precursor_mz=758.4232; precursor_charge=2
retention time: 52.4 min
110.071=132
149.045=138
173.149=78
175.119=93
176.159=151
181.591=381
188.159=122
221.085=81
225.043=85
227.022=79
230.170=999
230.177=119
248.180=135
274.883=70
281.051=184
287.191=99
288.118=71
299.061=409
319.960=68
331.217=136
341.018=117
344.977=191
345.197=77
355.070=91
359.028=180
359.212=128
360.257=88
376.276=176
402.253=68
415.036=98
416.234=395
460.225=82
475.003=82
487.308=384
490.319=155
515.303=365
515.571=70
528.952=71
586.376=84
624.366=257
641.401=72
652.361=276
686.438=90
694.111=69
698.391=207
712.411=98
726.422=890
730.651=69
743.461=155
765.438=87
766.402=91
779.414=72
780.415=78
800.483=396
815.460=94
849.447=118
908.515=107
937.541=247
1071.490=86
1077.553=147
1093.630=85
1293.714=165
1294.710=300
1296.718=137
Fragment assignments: {"y1": 376.276, "y2": 490.319, "b1": 359.212, "b2": 416.234, "b3": 515.303, "b4": 652.361, "b6": 766.402, "y3-NH3": 586.376, "y4-CH4SO": 686.438, "y5-CH4SO": 743.461, "y6-CH4SO": 800.483, "y7-CH4SO": 937.541, "y9-CH4SO": 1093.630, "b7-CH4SO": 849.447, "a1": 331.217, "a3": 487.308, "a4": 624.366, "prec-CH4SO^2": 726.422, "immonium H": 110.071, "tag ion": 230.170}
Assignment: (tmt)-EGVHGGM(ox)INK(tmt) (99%)
Modifications: a TMT 6/10/11-plex tag on the N-terminus, oxidation on M7 and a TMT 6/10/11-plex tag on K10
Formula: C59[13C]8H112N16[15N]2O19S
Intensity explained: 51%
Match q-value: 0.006
Observed mass: 1514.832 Da
Order not shown by the fragments: M7-I8

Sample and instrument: This sample is of Sus scrofa domesticus origin. Experimental condition: material: lung tissue; tmt mix: control and hydrogen sulfide inhalation lung samples; fraction: fraction 4. Proteins were subjected to digestion with trypsin. Instrument used: Orbitrap Fusion Lumos. Fragmentation used: HCD.